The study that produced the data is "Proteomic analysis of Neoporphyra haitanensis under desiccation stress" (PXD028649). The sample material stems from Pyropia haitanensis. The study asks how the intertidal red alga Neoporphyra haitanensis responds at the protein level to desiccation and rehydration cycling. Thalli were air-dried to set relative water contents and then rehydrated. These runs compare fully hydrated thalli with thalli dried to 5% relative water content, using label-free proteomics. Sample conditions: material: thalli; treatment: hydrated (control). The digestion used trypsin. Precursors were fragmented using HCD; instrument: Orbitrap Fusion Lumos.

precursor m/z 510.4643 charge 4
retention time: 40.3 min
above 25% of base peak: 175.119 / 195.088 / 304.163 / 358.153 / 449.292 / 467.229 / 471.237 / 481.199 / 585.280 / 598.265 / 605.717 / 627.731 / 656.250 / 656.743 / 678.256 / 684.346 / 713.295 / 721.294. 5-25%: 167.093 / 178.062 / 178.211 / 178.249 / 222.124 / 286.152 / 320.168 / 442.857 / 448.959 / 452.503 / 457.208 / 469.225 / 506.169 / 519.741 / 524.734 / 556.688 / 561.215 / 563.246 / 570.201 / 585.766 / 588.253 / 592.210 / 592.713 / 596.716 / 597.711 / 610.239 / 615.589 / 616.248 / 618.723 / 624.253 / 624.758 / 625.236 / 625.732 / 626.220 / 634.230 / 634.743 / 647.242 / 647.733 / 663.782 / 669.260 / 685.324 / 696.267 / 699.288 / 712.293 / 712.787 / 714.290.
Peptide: GHYLNVTAATMEDMYER, carrying a calcium ion in place of two protons (+37.947 Da) at an undetermined site (0.90)
Measured neutral mass: 2037.828 Da
Ion assignments:
167.093: a2
175.119: y1
195.088: b2
286.152: y2-H2O
304.163: y2
358.153: b3
467.229: y3
471.237: b4
506.169: y7 2+
556.688: y8 2+
585.280: b5
592.210: y9 2+
592.713: y9 2+ isotope
598.265: y4
618.723: y10-H2O 2+
627.731: y10 2+
663.782: b12 2+
678.256: y11 2+
684.346: b6
696.267: y5-NH3
712.293: b13-H2O 2+
712.787: b13-NH3 2+
713.295: y5
721.294: b13 2+